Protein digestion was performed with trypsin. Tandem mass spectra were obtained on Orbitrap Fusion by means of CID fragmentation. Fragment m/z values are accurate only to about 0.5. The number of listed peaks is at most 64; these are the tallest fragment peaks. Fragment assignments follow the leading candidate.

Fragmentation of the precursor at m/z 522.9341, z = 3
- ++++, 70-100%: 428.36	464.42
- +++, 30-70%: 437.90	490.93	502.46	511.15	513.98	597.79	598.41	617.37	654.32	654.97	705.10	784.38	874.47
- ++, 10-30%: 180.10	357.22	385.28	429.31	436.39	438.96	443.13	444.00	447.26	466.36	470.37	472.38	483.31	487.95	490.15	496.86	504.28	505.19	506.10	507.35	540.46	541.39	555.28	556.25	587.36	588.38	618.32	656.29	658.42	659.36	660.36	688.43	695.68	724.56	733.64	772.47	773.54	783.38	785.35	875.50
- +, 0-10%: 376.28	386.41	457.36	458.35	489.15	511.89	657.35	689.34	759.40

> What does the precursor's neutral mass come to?
1565.780 Da = 3 × (m/z − 1.00728).

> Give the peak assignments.
357.22 (y3-NH3), 447.26 (y7^2+), 540.46 (y9^2+), 654.32 (y11^2+), 705.10 (y12^2+), 733.64 (y13^2+)

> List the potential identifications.
TGTLDADQFDEKVK
Match probability: 99%
Alternative assignments: none close

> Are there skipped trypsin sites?
Cleavage was missed after K12, for a total of 1.

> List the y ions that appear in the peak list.
y7, y9, y11, y12 and y13.